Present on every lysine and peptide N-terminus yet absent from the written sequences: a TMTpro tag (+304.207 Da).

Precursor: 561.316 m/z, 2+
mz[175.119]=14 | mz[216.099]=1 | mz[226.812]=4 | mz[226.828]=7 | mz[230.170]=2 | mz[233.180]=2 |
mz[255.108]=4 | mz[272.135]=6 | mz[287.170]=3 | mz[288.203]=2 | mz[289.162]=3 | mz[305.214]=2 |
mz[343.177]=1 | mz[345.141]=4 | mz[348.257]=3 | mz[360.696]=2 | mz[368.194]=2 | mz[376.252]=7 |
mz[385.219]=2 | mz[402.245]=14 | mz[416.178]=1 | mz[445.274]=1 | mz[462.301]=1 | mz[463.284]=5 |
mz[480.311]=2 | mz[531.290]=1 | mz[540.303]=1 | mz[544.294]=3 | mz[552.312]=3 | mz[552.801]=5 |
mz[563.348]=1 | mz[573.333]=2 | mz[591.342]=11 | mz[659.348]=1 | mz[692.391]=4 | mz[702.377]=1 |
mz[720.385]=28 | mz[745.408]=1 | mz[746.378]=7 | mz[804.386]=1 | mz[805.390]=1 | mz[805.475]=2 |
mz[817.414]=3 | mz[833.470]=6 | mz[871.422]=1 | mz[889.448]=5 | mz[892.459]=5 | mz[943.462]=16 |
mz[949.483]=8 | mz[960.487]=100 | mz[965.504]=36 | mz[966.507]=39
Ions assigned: 175.119 -> y1, 289.162 -> y2, 402.245 -> y3, 531.290 -> y4, 659.348 -> y5, 746.378 -> y6, 376.252 -> b1, 463.284 -> b2, 591.342 -> b3, 720.385 -> b4, 833.470 -> b5, 272.135 -> y2-NH3, 385.219 -> y3-NH3, 445.274 -> b2-H2O, 573.333 -> b3-H2O, 702.377 -> b4-H2O, 348.257 -> a1, 563.348 -> a3, 692.391 -> a4, 805.475 -> a5, 552.312 -> prec-H2O^2, 552.801 -> prec-NH3^2, 345.141 -> int SQE, 305.214 -> whole tag
Call: ASQELNR - 99%
Formula: C40[13C]7H81N13[15N]2O16; Share of listed intensity explained: 34%; Backbone bonds with an ion: 6 of 6; Protein: Outer membrane efflux protein (tolC, Q6MP65); Precursor neutral mass: 1120.617 Da; Stretches of unproven order: none

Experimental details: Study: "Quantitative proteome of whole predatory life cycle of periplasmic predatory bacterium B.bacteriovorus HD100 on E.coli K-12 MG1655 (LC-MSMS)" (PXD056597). Sample: Bdellovibrio bacteriovorus HD100. Sample details: strain: HD100 and K-12 MG1655; material: cell pellet; genotype: wild type; medium: Ca/HEPES buffer. The proteins were cleaved with trypsin. Acquisition was done on Orbitrap Fusion Lumos.